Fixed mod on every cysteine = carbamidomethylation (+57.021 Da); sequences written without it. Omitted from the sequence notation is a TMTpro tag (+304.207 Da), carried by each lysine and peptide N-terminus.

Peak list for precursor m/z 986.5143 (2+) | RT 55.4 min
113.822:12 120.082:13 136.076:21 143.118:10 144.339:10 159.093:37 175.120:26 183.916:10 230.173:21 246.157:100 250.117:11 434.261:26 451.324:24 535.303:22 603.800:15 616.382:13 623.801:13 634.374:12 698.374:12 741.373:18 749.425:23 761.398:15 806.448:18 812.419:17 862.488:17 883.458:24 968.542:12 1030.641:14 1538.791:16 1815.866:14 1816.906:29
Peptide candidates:
1. ETYNALTNWLTDAR - very strong
Modifications: only the fixed ones; Molecular formula: C81[13C]7H135N21[15N]2O28; Theoretical neutral mass: 1971.0022 Da; Organism: Mus musculus; Measured neutral mass: 1971.014 Da; Residues whose order the peaks leave open: L6-N8, W9-D12
Ion assignments: y1 175.120, y2 246.157, y6 761.398, y13 1538.791, b1 434.261, b2 535.303, b3 698.374, b4 812.419, b5 883.458, imm Y 136.076, imm W 159.093

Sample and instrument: The analysed material came from Mus musculus. The sample: material: medial prefrontal cortex. Proteolysis: trypsin. Mass spectrometer: Orbitrap Fusion Lumos.